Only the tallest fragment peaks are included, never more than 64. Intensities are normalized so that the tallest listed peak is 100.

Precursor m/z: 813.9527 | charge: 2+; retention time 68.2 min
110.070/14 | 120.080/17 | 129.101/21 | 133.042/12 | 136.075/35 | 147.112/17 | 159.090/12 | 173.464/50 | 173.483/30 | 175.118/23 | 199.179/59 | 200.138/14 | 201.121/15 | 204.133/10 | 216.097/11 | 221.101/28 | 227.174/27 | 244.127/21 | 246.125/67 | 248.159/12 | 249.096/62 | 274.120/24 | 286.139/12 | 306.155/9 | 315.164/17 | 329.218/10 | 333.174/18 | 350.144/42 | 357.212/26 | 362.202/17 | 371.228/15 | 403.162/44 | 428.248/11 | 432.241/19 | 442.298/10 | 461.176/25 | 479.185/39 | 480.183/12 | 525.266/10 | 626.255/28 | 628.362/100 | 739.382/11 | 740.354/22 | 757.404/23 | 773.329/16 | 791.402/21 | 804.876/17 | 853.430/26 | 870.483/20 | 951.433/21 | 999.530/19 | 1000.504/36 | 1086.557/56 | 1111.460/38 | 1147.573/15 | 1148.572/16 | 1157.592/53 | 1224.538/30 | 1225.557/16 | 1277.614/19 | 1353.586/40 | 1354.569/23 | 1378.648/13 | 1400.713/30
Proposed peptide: IISGVASELEPVVE(cam)K (75%)
Ions assigned:
110.070/14 "?" | 120.080/17 "?" | 129.101/21 "y1-H2O" | 133.042/12 "?" | 136.075/35 "?" | 147.112/17 "y1" | 159.090/12 "?" | 173.464/50 "?" | 173.483/30 "?" | 175.118/23 "?" | 199.179/59 "a2" | 200.138/14 "?" | 201.121/15 "?" | 204.133/10 "?" | 216.097/11 "?" | 221.101/28 "?" | 227.174/27 "b2" | 244.127/21 "int. SGV" | 246.125/67 "?" | 248.159/12 "?" | 249.096/62 "?" | 274.120/24 "?" | 286.139/12 "?" | 306.155/9 "?" | 315.164/17 "y2-H2O" | 329.218/10 "?" | 333.174/18 "y2" | 350.144/42 "?" | 357.212/26 "int. ISGV" | 362.202/17 "?" | 371.228/15 "b4" | 403.162/44 "?" | 428.248/11 "?" | 432.241/19 "y3" | 442.298/10 "?" | 461.176/25 "?" | 479.185/39 "?" | 480.183/12 "?" | 525.266/10 "?" | 626.255/28 "?" | 628.362/100 "b7" | 739.382/11 "?" | 740.354/22 "?" | 757.404/23 "b8" | 773.329/16 "?" | 791.402/21 "?" | 804.876/17 "?" | 853.430/26 "?" | 870.483/20 "b9" | 951.433/21 "?" | 999.530/19 "b10" | 1000.504/36 "?" | 1086.557/56 "y9" | 1111.460/38 "?" | 1147.573/15 "?" | 1148.572/16 "?" | 1157.592/53 "y10" | 1224.538/30 "?" | 1225.557/16 "?" | 1277.614/19 "?" | 1353.586/40 "?" | 1354.569/23 "?" | 1378.648/13 "?" | 1400.713/30 "y13"

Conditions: Sample origin: Labeo rohita. Recorded for this sample: material: intestine tissue; treatment: vehicle (PBS injection); time: 48 hours post infection. Digest: trypsin. Which instrument and fragmentation? Orbitrap Fusion and HCD.